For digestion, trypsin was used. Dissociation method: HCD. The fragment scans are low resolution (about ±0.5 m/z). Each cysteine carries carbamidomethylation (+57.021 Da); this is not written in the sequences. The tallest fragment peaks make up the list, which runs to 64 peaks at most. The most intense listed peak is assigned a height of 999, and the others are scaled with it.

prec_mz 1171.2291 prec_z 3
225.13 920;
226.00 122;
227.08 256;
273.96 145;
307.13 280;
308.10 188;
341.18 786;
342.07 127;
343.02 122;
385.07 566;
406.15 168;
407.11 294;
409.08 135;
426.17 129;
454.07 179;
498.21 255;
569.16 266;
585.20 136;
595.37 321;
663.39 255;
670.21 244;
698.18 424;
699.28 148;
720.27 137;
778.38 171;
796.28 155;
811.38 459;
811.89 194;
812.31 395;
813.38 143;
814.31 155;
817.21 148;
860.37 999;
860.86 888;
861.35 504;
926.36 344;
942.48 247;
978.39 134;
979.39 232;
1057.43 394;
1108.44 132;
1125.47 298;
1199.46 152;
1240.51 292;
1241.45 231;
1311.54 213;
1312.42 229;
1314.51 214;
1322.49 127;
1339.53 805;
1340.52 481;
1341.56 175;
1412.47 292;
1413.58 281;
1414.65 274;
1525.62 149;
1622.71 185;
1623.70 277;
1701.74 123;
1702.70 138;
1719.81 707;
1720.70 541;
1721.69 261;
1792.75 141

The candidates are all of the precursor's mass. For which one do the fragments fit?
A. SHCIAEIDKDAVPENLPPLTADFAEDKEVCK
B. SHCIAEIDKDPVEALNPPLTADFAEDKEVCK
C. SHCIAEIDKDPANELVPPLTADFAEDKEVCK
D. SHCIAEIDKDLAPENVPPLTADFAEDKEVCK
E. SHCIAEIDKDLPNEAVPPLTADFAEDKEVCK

Option A: SHCIAEIDKDAVPENLPPLTADFAEDKEVCK. Matched b and y ions stand at 26 for A, 24 for B, 24 for C, 24 for D and 24 for E.

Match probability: 99%
Peak assignments: y(15) 2+ 860.37; b(2) 225.13; b(12) 1339.53; y(15) 1719.81; b(3) 385.07; y(15) isotope 1720.70; b(12) isotope 1340.52; b(7) 811.38; b(6) 698.18; b(8) 926.36; y(9) 1125.47; y(10) or b(11) 1240.51; y(12) 1412.47; y(12) isotope 1413.58; y(2) 307.13; b(5) 569.16; y(5) 663.39; b(4) 498.21; a(6) or b(12) 2+ 670.21; y(11) 1311.54; y(14) 2+ 811.89; y(14) 1622.71; y(6) 778.38; y(3) 406.15; y(13) 1525.62; b(6) isotope 699.28; b(16) 1792.75; y(15)-H2O isotope 1702.70; b(10) 2+ 585.20; y(8) 978.39; y(9)-NH3 1108.44; b(12)-NH3 1322.49; y(15)-H2O 1701.74